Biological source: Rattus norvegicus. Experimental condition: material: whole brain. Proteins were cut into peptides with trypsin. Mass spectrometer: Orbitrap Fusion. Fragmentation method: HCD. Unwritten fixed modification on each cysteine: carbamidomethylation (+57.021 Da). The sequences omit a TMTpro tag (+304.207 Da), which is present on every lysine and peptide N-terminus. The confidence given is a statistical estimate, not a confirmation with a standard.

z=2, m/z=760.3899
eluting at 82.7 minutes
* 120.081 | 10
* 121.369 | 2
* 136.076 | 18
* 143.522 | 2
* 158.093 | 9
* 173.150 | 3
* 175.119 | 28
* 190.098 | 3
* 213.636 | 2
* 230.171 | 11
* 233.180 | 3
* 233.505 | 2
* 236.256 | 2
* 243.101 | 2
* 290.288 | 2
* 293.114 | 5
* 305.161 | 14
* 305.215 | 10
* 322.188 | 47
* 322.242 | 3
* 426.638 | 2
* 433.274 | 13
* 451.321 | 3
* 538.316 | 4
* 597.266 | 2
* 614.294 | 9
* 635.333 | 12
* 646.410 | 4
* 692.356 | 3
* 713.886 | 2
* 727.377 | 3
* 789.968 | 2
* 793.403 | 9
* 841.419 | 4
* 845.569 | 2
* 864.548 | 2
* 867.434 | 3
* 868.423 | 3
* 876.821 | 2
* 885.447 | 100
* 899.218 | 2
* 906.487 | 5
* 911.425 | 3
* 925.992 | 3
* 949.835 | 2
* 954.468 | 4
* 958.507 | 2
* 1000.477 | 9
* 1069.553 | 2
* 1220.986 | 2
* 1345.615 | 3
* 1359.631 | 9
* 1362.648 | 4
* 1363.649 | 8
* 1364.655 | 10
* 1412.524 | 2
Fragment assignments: 175.119 = y1 +R, 322.188 = y2 +F, 614.294 = y4 +YE, 727.377 = y5 +L, 885.447 = y7 +GT, 1000.477 = y8 +D, 433.274 = b1 +Q, 635.333 = b3 +SD, 692.356 = b4 +G, 793.403 = b5 +T, 906.487 = b6 +L, 1069.553 = b7 +Y, 158.093 = y1-NH3, 305.161 = y2-NH3, 597.266 = y4-NH3, 867.434 = y7-H2O, 868.423 = y7-NH3, 293.114 = int(YE), 120.081 = imm. F, 136.076 = imm. Y, 305.215 = intact tag
Rank 1: QSDGTLYEFR - 99%
Mods: only the fixed ones | Formula: C61[13C]7H103N15[15N]2O22 | Calculated monoisotopic mass: 1518.7639 Da | Precursor error: +0.9 ppm | Matched intensity: 72% | Observed mass: 1518.765 Da | Residues whose order the peaks leave open: none